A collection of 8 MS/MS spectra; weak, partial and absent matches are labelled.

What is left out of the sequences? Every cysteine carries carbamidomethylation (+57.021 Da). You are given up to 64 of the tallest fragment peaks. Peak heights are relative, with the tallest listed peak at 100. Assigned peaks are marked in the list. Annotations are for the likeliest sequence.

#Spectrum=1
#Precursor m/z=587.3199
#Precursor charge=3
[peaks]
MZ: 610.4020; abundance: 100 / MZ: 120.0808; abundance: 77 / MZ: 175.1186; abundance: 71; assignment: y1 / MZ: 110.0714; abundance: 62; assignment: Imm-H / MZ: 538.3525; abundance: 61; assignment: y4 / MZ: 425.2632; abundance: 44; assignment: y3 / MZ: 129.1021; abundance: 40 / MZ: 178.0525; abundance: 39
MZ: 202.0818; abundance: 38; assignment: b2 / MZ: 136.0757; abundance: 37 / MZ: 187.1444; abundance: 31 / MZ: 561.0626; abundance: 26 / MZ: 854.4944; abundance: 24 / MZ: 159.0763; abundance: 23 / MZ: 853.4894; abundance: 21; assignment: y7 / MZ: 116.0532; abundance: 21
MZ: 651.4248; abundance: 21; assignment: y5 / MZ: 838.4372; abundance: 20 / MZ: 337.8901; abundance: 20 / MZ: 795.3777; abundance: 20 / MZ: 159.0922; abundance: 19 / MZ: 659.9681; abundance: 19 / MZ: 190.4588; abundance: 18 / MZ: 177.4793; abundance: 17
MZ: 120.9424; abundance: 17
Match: SNVHIDQLSDLLHLR
Estimated probability: 90%
Next best: none close
Error: +0.1 ppm; Share of listed intensity explained: 36%; Backbone bonds with an ion: 6 of 14; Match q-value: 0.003; Measured neutral mass: 1758.938 Da; Stretches of unproven order: S1-N2, V3-L8, S9-D10, H13-L14

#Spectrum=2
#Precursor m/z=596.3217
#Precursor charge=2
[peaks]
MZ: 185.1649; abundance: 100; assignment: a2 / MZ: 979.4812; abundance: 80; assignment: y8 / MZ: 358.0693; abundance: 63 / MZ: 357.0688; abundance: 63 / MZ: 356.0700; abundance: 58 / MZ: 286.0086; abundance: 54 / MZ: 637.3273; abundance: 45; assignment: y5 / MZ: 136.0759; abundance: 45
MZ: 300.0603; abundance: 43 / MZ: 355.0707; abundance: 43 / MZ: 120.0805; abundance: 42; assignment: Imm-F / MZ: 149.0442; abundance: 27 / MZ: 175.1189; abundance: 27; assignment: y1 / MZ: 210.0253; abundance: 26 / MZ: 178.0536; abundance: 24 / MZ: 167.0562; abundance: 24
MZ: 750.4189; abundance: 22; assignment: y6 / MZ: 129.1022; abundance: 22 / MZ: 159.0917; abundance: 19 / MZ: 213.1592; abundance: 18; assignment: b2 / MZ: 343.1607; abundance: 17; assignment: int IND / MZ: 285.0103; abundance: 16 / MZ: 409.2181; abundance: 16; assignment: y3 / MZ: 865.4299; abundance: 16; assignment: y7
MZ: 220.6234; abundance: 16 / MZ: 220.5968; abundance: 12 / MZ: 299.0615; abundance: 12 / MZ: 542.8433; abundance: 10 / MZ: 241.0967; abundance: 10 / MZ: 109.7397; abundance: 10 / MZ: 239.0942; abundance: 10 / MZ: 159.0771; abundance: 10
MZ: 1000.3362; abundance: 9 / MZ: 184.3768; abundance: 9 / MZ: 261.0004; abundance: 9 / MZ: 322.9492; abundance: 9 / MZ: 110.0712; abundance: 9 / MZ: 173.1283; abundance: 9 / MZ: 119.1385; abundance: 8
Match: VINDILDFSR
Estimated probability: 99%
Next best: none close
Error: -0.6 ppm; Share of listed intensity explained: 36%; Backbone bonds with an ion: 6 of 9; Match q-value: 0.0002; Measured neutral mass: 1190.629 Da; Stretches of unproven order: V1-I2, L6-D7, F8-S9

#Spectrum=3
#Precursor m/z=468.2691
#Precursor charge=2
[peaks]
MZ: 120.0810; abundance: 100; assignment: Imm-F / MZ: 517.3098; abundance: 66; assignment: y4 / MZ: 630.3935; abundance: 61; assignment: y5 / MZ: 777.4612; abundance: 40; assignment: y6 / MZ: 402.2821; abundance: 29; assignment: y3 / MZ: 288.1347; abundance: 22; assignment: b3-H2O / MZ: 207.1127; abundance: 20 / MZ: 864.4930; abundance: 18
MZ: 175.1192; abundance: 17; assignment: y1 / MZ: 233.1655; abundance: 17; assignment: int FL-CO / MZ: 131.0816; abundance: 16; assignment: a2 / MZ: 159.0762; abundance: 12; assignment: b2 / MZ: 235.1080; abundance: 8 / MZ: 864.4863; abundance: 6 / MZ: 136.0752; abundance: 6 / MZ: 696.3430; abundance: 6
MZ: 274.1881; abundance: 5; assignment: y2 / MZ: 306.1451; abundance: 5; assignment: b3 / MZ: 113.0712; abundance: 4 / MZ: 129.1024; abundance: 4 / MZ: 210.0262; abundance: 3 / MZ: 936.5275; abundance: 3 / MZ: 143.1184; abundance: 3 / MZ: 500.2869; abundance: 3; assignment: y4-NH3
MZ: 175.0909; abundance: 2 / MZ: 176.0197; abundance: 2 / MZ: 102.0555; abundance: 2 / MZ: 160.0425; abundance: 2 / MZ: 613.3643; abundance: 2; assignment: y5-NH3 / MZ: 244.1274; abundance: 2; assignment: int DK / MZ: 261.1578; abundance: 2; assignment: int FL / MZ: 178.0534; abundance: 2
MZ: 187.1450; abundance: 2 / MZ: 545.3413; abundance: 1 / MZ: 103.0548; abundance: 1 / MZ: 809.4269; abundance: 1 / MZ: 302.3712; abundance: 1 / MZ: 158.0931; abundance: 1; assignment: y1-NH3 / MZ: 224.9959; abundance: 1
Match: TGFLDKVR
Estimated probability: 75%
Next best: something unlisted (25%)
Measured neutral mass: 934.524 Da

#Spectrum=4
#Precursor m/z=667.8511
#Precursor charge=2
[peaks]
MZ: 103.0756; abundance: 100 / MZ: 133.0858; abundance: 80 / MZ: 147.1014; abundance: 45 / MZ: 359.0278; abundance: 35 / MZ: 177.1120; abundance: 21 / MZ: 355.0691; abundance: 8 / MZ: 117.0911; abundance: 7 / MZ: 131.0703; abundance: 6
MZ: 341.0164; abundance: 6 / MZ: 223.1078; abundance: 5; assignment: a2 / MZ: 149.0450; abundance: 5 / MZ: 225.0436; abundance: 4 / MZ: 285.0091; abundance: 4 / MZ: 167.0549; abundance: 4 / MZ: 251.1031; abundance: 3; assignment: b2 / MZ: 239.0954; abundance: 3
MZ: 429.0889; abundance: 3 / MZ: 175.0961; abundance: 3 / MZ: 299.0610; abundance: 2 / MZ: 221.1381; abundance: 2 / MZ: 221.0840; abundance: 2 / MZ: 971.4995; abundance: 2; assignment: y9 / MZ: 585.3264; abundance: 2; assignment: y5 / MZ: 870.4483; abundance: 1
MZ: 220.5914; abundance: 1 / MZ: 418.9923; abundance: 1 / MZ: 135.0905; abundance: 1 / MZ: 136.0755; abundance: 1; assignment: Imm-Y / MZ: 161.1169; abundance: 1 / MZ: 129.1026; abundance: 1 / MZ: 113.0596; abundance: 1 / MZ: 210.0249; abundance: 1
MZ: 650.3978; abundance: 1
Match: SYLTDAVAELPR
Estimated probability: 90%
Next best: none close
Error: -0.1 ppm; Share of listed intensity explained: 4%; Backbone bonds with an ion: 3 of 11; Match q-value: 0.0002; Measured neutral mass: 1333.688 Da; Stretches of unproven order: S1-Y2, T4-V7, A8-R12

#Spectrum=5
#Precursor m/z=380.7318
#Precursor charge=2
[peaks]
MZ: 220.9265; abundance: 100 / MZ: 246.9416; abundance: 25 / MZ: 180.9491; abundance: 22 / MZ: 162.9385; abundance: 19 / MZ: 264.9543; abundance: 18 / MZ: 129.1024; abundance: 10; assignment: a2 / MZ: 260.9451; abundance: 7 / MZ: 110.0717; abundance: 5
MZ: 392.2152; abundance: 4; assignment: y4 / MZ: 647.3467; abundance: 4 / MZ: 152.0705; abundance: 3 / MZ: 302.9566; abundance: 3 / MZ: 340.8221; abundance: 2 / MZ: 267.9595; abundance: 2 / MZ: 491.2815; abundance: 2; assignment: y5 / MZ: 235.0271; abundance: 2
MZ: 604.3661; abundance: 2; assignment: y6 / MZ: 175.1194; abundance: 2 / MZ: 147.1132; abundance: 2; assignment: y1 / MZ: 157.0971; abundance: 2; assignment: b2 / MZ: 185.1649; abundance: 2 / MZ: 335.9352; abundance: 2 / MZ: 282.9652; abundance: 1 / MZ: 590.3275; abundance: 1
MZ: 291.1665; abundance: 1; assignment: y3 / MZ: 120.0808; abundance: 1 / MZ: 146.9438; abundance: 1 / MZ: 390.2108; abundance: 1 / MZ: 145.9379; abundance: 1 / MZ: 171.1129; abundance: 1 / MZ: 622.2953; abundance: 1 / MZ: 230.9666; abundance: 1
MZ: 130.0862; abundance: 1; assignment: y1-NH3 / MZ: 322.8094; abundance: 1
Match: GVIVTSGK
Estimated probability: 90%
Next best: none close
Error: -0.0 ppm; Share of listed intensity explained: 9%; Backbone bonds with an ion: 5 of 7; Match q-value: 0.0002; Measured neutral mass: 759.449 Da; Stretches of unproven order: G1-V2, S6-G7

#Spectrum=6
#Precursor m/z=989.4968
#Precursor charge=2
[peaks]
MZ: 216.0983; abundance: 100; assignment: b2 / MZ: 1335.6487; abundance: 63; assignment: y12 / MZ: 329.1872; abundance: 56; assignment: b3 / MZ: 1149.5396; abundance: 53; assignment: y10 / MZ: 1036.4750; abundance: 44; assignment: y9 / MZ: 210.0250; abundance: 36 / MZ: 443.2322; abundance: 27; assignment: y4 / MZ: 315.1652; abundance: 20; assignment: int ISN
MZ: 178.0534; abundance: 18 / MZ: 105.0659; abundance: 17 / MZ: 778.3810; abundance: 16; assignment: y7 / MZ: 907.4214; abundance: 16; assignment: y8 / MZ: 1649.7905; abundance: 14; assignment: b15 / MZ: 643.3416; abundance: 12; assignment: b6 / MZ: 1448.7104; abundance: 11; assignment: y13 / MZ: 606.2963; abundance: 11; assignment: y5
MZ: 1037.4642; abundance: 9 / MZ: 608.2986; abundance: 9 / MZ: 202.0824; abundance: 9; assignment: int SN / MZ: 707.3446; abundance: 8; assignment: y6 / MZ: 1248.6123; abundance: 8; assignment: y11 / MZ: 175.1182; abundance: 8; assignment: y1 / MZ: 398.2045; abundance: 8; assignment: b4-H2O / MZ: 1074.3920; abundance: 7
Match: SQISNISVIEEATYNPGR
Estimated probability: 99%
Next best: none close
Error: -0.7 ppm; Share of listed intensity explained: 83%; Backbone bonds with an ion: 14 of 17; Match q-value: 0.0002; Measured neutral mass: 1976.979 Da; Stretches of unproven order: S1-Q2, S4-N5, P16-G17

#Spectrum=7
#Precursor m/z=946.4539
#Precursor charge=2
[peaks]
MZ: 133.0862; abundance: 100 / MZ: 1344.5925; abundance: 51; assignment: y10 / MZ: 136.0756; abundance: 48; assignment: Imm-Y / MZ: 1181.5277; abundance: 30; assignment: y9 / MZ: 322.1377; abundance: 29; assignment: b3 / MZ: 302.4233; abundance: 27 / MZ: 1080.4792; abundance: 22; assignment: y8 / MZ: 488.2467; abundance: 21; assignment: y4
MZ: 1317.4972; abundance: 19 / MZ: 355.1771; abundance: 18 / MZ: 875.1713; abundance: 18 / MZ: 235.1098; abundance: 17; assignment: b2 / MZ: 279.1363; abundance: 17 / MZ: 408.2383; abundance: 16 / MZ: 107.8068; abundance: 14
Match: YASLIYTGYWWSPER
Estimated probability: 90%
Next best: none close
Error: -0.4 ppm; Share of listed intensity explained: 49%; Backbone bonds with an ion: 6 of 14; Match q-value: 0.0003; Measured neutral mass: 1890.893 Da; Stretches of unproven order: Y1-A2, G8-W11, S12-R15

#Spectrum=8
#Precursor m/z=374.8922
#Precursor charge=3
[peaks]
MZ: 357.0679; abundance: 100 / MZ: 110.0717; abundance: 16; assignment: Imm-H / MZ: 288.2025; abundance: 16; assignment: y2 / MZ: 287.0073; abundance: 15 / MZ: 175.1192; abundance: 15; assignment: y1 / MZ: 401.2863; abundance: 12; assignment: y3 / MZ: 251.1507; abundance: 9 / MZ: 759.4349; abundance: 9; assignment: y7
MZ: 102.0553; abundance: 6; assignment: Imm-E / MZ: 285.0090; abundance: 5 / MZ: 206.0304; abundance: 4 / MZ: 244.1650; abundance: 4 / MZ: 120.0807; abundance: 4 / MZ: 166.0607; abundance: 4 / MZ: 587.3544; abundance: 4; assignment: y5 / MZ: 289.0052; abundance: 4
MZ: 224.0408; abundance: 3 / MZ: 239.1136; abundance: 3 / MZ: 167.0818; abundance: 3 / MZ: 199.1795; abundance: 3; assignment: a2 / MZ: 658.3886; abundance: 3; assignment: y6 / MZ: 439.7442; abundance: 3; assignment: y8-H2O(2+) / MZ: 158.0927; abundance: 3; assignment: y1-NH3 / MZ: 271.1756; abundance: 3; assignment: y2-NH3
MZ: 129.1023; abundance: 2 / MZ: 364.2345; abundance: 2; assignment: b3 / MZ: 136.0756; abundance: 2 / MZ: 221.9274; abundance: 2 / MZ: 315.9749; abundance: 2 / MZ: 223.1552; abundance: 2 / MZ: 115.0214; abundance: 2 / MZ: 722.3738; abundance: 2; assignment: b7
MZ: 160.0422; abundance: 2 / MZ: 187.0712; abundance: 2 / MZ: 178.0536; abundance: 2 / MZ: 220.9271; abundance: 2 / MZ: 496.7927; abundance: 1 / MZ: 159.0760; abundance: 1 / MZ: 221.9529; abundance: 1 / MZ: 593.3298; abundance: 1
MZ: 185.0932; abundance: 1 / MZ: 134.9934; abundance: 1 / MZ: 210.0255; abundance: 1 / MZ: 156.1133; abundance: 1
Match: IIHTAGEILR
Estimated probability: 99%
Next best: none close
Error: -0.8 ppm; Share of listed intensity explained: 34%; Backbone bonds with an ion: 6 of 9; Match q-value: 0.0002; Measured neutral mass: 1121.655 Da; Stretches of unproven order: I1-H3, G6-E7

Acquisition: Digestion of the proteins employed trypsin. Mass spectrometer used: Orbitrap Fusion. Fragments with a clear isotope pattern were recalculated as singly charged ions.